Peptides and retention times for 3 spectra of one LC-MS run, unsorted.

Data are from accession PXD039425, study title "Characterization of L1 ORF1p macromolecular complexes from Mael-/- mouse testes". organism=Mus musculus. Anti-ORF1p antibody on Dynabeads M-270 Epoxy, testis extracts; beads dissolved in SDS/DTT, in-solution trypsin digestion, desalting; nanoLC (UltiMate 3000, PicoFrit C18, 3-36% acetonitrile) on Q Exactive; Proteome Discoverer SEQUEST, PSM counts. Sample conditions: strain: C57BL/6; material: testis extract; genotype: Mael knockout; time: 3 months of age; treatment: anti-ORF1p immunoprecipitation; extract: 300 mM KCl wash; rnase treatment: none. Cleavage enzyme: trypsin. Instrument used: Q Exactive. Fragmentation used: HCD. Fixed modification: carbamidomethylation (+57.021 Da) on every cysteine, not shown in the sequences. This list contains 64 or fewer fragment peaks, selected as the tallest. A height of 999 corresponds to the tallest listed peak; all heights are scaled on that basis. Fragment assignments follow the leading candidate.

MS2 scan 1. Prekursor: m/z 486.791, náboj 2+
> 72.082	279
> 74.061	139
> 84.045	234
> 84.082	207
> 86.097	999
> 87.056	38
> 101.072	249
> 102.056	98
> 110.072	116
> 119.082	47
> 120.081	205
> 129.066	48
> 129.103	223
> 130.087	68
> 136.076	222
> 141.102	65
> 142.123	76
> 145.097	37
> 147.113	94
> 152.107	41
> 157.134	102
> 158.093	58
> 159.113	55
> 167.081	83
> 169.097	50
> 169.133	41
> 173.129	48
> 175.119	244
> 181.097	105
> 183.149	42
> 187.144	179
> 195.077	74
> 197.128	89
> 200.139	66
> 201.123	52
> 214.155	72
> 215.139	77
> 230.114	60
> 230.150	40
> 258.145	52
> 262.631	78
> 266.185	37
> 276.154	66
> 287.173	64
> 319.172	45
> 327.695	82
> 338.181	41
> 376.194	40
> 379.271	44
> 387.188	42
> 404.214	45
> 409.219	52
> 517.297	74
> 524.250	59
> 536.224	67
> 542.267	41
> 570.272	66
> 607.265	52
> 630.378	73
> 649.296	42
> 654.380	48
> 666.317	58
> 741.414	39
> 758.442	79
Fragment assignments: 147.113 y1, 276.154 y2, 404.214 y3, 517.297 y4, 630.378 y5, 758.442 y6, 215.139 b2, 129.103 y1-H2O, 130.087 y1-NH3, 258.145 y2-H2O, 387.188 y3-NH3, 741.414 y6-NH3, 197.128 b2-H2O, 187.144 a2, 74.061 T immonium, 84.045 E-H2O immonium, 84.082 K-NH3 immonium, 86.097 L/I immonium, 101.072 Q immonium, 102.056 E immonium
Match: LTQILQEK [very strong]
Eluted at 32.0 min

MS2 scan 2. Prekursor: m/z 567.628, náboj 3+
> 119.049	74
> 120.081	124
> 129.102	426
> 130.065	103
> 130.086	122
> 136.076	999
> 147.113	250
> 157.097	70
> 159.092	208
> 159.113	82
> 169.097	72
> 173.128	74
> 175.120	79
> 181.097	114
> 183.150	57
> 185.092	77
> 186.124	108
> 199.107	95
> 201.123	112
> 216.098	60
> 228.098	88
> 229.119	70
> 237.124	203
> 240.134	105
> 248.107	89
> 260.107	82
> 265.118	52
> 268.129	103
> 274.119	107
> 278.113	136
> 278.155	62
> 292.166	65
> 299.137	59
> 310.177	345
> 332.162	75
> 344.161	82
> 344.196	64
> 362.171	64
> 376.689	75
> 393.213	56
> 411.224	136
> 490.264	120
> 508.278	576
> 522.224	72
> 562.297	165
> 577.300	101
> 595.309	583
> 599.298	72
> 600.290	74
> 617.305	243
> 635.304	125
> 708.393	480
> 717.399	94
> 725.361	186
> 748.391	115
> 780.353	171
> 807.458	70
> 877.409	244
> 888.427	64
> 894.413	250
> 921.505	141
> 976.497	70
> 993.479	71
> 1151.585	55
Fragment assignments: 147.113 y1, 310.177 y2, 411.224 y3, 508.278 y4, 595.309 y5, 708.393 y6, 807.458 y7, 921.505 y8, 344.196 b3, 617.305 b5, 894.413 b7, 993.479 b8, 129.102 y1-H2O, 130.086 y1-NH3, 292.166 y2-H2O, 393.213 y3-H2O, 490.264 y4-H2O, 577.300 y5-H2O, 199.107 b2-NH3, 599.298 b5-H2O, 157.097 int(SP-CO), 173.128 int(LS-CO), 185.092 int(SP), 201.123 int(LS), 216.098 int(SQ), 237.124 int(TY-CO), 265.118 int(TY), 274.119 int(SW), 278.113 int(YN), 344.161 int(PTY-H2O), 362.171 int(PTY), 136.076 Y immonium, 159.092 W immonium
Match: KSQSWYNVLSPTYK [very strong]
Eluted at 43.2 min

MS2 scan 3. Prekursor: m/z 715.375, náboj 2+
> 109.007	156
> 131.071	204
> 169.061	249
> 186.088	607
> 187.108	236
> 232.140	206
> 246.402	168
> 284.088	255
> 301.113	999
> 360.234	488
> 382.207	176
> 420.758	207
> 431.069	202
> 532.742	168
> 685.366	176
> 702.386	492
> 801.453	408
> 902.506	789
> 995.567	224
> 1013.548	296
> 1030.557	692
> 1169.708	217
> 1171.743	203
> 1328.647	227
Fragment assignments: 360.234 y3, 702.386 y6, 801.453 y7, 902.506 y8, 1030.557 y9, 186.088 b2, 301.113 b3, 685.366 y6-NH3, 169.061 b2-NH3, 284.088 b3-NH3
Match: GQDVQTVNIDGRK [very strong]
Eluted at 26.4 min